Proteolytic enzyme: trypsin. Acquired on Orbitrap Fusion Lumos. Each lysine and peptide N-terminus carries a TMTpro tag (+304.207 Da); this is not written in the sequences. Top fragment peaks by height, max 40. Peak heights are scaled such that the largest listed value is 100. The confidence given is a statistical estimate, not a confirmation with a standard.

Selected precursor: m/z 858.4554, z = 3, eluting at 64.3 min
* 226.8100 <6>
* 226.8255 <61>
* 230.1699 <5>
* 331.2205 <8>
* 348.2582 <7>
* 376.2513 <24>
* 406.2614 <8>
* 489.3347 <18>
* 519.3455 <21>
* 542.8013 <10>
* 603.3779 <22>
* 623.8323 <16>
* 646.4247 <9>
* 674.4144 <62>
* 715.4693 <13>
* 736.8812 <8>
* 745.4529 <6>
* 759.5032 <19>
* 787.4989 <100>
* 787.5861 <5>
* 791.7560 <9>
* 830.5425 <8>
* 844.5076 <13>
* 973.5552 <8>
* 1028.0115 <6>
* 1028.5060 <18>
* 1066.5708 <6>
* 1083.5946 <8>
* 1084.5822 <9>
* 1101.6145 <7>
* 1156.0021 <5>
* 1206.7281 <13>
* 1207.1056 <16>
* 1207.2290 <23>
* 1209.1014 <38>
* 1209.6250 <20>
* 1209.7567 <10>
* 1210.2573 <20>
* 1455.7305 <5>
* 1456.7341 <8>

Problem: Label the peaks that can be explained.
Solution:
m/z 331.2205: y2
m/z 406.2614: b1
m/z 519.3455: b2
m/z 623.8323: y10 2+
m/z 715.4693: b4
m/z 736.8812: y12 2+
m/z 844.5076: b5
m/z 973.5552: b6
m/z 1028.0115: y17 2+
m/z 1066.5708: y9-NH3
m/z 1083.5946: y9
m/z 1084.5822: b7-NH3
m/z 1101.6145: b7
m/z 1455.7305: y12-NH3
m/z 1456.7341: y12-NH3 isotope

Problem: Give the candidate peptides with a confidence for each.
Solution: TIPVEEQPEYPGNLELERR, probability 0.99

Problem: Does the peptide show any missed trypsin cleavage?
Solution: 1; cleavage was missed after R18.

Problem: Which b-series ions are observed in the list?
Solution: b1, b2, b4, b5, b6 and b7.

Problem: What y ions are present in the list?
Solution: y2, y9, y10, y12 and y17.

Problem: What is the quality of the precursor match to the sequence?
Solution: Against the calculated m/z of 858.4559, the error is -0.5 ppm.